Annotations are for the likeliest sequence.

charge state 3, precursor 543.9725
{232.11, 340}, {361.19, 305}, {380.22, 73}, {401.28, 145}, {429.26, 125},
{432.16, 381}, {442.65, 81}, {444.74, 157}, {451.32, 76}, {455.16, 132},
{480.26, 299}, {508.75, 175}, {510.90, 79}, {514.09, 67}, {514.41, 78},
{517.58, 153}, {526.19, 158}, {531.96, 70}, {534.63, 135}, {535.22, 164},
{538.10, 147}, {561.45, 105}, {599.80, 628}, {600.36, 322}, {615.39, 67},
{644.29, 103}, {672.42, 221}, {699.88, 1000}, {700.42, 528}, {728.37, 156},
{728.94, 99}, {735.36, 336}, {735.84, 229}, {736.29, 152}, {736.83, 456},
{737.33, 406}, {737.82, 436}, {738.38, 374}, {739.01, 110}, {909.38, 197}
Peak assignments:
232.11  y2 +GR
361.19  y3 +E
432.16  y4 +A
644.29  y6 +PD
909.38  y9 +PPA
455.16  y9^2+
599.80  b8^2+
699.88  b10^2+ +AE
728.37  b11^2+ +G
538.10  precursor-18^3+
Putative peptide: (+304.21)-FLRPPAPDAEGR, probability 99%
Mods: a TMTpro tag on the N-terminus; Chemical formula: C67[13C]7H117N19[15N]2O20; Explained intensity: 37%; Bond coverage: 6 of 11; Protein's organism: Streptomyces formicae; Residues whose order the peaks leave open: F1-R3, P4-A6, P7-D8

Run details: The material is from Streptomyces formicae. Conditions of this sample: material: whole-cell biomass; medium: SFM agar; time: 5 days growth. Digestion was done with trypsin. Setup: Orbitrap Eclipse, CID. MS2 resolution: low (0.5 m/z tolerance).